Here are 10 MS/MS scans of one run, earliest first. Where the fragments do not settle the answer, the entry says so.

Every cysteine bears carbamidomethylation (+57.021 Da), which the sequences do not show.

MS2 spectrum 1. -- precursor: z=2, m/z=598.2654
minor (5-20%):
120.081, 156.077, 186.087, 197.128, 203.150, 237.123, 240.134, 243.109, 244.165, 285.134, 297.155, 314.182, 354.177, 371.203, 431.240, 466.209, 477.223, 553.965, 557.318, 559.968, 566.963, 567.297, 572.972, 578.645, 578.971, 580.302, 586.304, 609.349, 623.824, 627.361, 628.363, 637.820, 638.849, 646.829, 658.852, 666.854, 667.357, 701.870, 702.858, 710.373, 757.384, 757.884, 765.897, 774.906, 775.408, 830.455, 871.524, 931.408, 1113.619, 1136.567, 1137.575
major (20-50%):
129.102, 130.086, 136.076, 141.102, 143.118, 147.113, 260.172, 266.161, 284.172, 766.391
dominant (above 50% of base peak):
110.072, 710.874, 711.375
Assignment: no peptide assigned

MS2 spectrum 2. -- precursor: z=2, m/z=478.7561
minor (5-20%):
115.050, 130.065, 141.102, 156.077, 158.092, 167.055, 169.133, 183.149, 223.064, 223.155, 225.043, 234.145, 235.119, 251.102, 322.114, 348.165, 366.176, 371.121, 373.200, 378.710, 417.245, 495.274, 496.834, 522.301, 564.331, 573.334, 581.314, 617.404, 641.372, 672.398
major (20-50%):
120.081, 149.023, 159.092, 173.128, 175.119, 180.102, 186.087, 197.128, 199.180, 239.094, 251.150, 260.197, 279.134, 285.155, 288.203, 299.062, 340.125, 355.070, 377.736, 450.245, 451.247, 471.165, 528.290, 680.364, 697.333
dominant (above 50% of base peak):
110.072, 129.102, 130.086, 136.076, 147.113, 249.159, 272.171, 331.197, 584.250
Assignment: IYSYVPSK (toss-up, 45%) or something unlisted (toss-up, 55%)
Fragment matches: y3 = 331.197; imm. Y = 136.076; y1 = 147.113; y1-18 = 129.102; a2 = 249.159; y1-17 = 130.086; y6 = 680.364; y2 = 234.145

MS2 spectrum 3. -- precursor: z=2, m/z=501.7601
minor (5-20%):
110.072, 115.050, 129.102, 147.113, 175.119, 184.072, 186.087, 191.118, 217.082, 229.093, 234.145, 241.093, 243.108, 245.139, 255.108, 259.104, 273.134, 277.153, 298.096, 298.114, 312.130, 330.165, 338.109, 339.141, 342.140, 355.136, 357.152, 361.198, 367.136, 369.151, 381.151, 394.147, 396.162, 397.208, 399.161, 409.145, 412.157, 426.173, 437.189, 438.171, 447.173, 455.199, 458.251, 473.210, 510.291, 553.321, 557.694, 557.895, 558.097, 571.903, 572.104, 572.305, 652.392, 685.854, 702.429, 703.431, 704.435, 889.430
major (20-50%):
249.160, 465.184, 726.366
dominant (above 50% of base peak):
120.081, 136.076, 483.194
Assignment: LYSEIYSK (very likely, 90%)
Molecular formula: C47H71N9O15
Fragment matches: imm. Y = 136.076; a2 = 249.160; y6 = 726.366; y3 = 397.208; internal SEI = 330.165; y7 = 889.430; y2 = 234.145; y4 = 510.291; y1-18 = 129.102; b2 = 277.153; y1 = 147.113

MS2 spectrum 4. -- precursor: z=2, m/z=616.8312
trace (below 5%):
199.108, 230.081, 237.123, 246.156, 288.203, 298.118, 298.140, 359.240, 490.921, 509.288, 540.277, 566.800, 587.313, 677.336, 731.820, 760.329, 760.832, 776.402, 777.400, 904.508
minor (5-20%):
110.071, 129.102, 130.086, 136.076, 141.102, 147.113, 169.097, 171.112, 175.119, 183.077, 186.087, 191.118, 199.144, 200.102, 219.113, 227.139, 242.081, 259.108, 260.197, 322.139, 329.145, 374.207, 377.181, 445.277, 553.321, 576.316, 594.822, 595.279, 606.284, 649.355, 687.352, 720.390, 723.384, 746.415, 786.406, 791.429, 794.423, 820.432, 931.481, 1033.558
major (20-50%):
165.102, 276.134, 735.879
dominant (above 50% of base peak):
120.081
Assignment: AQEIAAPYIEK (very likely, 90%)
Molecular formula: C56H89N13O18
Fragment matches: y1-18 = 129.102; y1 = 147.113; b2 = 200.102; y7 = 791.429; y5 = 649.355; y1-17 = 130.086; imm. Y = 136.076; b3 = 329.145; y9 = 1033.558; b2-17 = 183.077; y6 = 720.390; y8 = 904.508

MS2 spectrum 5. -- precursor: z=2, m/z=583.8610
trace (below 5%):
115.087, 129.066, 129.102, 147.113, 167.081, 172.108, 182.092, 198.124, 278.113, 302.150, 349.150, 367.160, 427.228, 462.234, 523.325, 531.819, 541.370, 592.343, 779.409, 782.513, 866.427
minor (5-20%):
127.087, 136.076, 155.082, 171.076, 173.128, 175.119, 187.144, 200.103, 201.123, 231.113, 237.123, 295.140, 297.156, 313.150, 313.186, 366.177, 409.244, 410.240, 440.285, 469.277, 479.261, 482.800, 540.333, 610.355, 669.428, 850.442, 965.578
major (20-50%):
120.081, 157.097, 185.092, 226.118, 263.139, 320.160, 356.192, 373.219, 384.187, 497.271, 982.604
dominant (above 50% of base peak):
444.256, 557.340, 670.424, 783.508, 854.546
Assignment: TVSPLGAPVVVK (likely, 75%) or something unlisted (long shot, 25%)
Fragment matches: a2 = 173.128; y7 = 669.428; b2 = 201.123; y9(2+) = 440.285; y8 = 782.513; y5 = 541.370; y1-18 = 129.102; y1 = 147.113
Likely co-fragmented peptide: SPQALILAPTR/2 at m/z 583.85, with y1 = 175.119; b2 = 185.092; b3 = 313.150; y3 = 373.219; b4 = 384.187; y4 = 444.256; b5 = 497.271; y5 = 557.340; b6 = 610.355; y6 = 670.424; y7 = 783.508; y8 = 854.546; y9 = 982.604

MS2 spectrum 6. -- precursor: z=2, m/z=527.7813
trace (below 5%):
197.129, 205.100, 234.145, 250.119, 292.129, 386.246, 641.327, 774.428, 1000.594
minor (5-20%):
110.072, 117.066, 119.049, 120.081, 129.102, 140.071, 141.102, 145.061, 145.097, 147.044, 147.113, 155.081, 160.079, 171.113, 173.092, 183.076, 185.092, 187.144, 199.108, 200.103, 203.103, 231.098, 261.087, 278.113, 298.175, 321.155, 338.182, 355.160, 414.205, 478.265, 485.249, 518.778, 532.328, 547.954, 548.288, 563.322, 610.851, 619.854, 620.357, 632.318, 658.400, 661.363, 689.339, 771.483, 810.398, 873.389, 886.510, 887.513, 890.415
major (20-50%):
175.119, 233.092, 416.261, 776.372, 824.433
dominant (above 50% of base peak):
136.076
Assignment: QTLAYPFSK (toss-up, 45%) or something unlisted (toss-up, 55%)
Fragment matches: imm. Y = 136.076; y4 = 478.265; imm. F = 120.081; y1-18 = 129.102; precursor-18(2+) = 518.778; y1 = 147.113; y2 = 234.145; y5 = 641.327

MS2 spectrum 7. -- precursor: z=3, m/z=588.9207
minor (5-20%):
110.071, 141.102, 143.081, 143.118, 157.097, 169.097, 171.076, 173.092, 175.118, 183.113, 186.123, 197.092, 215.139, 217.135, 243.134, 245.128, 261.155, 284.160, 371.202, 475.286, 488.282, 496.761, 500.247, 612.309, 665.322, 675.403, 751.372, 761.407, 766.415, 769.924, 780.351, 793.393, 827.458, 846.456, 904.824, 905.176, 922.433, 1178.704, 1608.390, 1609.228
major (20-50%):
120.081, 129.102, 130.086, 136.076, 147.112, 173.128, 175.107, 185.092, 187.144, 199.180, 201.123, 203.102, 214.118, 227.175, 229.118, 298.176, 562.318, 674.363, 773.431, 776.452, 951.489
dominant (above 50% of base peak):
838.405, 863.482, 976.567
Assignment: unidentified
Some peaks fit a peptide that may have been co-isolated: TTLSTLSNTLK/2 at m/z 589.84, with y1 = 147.112; b2 = 203.102; y4 = 475.286; y5 = 562.318; y6 = 675.403; y7 = 776.452; y8 = 863.482; y9 = 976.567

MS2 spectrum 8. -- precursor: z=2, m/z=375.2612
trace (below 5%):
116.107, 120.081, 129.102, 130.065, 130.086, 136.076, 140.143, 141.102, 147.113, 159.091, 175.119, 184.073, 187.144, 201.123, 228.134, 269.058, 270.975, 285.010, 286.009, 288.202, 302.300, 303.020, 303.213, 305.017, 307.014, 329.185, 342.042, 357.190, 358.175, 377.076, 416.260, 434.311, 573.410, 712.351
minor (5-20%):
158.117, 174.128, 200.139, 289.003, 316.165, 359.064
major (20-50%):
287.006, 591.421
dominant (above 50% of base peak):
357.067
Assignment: none found

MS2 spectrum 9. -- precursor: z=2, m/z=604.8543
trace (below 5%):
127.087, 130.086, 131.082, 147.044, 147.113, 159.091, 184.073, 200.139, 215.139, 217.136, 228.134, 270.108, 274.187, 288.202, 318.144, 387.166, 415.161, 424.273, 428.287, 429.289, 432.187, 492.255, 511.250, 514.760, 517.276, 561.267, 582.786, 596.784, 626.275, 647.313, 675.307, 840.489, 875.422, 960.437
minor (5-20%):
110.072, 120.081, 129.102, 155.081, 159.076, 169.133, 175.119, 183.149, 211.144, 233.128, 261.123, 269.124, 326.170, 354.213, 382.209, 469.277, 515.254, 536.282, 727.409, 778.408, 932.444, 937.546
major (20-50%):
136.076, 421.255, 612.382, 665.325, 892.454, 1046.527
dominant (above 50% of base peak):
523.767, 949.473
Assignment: SALPLDPQVLR (very likely, 95%)
Molecular formula: C54H93N15O16
Fragment matches: y5 = 612.382; y8 = 937.546; y8(2+) = 469.277; y1 = 175.119; y6 = 727.409; b2 = 159.076; y7 = 840.489; a2 = 131.082; y2 = 288.202
Likely co-fragmented peptide: YPGNLEDFVR/2 at m/z 605.30, with b2 = 261.123; y2 = 274.187; b3 = 318.144; y3 = 421.255; b4 = 432.187; y4 = 536.282; y5 = 665.325; y6 = 778.408; y7 = 892.454; y8 = 949.473; y9 = 1046.527

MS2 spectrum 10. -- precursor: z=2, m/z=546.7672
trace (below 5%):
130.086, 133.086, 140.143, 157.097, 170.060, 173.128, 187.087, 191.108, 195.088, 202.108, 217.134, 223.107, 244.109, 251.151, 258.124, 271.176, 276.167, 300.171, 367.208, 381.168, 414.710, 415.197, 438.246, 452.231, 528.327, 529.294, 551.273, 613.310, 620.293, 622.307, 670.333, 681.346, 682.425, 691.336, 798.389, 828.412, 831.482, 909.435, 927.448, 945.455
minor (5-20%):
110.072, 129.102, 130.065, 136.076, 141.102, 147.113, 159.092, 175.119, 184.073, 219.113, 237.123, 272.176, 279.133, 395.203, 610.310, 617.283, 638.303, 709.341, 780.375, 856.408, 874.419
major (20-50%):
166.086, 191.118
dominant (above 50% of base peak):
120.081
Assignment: no peptide assigned

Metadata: Sample origin: Phaffia rhodozyma. Experimental condition: strain: CBS 6938; genotype: wild type; material: cells; time: 12 h culture; extract: K-ε-GG ubiquitin remnant peptide enrichment. Proteolytic enzyme: trypsin. Setup: Q Exactive HF-X, HCD.